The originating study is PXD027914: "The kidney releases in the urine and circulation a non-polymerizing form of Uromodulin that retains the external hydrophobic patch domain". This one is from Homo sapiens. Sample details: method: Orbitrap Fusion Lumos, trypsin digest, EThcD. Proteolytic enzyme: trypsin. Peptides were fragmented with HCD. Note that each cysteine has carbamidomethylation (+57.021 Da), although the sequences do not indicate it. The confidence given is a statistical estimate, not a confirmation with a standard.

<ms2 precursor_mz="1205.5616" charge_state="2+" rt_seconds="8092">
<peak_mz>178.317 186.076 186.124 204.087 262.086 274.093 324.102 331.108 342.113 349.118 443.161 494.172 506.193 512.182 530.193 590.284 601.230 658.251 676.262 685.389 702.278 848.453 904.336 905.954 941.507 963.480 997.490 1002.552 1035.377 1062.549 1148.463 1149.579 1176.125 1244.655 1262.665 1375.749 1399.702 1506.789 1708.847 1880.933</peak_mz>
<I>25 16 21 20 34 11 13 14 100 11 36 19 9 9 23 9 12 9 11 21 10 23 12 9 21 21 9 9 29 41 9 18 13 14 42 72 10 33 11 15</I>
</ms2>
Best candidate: STGKPTLYN[Deamidated]VSLIMSDTASTCY [99%]
Mods: deamidation on N9
Molecular formula: C103H164N24O38S2
Theoretical neutral mass: 2409.1080 Da
Error: +0.3 ppm
Backbone bonds with an ion: 13 of 21
Measured neutral mass: 2409.109 Da
Interpreted peaks: y2 342.113, y3 443.161, y4 530.193, y5 601.230, y6 702.278, y8 904.336, y9 1035.377, y10 1148.463, b7 685.389, b8 848.453, b9 963.480, b10 1062.549, b11 1149.579, b12 1262.665, b13 1375.749, b14 1506.789, b16 1708.847, b18 1880.933, y2-H2O 324.102, y4-H2O 512.182, b12-H2O 1244.655, int. GK 186.124, int. TC 262.086, int. STC-H2O 331.108, int. STC 349.118, int. PTLYN[Deamidated] 590.284